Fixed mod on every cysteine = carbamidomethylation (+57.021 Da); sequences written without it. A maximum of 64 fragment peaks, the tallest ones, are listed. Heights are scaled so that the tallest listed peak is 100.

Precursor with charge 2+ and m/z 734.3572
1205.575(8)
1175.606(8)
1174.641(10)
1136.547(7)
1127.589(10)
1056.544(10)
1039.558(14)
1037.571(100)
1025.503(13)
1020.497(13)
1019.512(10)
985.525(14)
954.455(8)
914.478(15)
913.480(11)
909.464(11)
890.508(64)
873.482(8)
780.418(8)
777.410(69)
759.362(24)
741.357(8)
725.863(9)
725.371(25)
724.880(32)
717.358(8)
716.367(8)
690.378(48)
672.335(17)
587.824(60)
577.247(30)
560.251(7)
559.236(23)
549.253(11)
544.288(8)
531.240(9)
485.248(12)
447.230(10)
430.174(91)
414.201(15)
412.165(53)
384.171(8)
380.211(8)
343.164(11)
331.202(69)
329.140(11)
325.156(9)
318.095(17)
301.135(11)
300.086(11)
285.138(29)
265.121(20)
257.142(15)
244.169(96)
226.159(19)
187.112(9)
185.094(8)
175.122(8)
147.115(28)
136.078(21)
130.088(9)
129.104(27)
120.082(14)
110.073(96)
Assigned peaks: 147.115: y_1, 129.104: y_1-H2O, 559.236: b_5, 136.078: imm(Y), 318.095: b_3, 1020.497: y_8-NH3, 909.464: y_7, 300.086: b_3-H2O, 1019.512: y_8-H2O, 531.240: a_5, 130.088: y_1-NH3, 780.418: y_6
Sequence: DSDLQEYELEVK [fair]
Neutral mass: 1466.700 Da

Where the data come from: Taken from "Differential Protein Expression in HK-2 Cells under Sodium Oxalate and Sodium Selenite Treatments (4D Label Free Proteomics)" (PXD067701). Taxon: Homo sapiens. Conditions of this sample: strain: HK-2; material: cells. The protein sample was treated with trypsin for digestion. The measurements used Q Exactive as the mass spectrometer and HCD for fragmentation.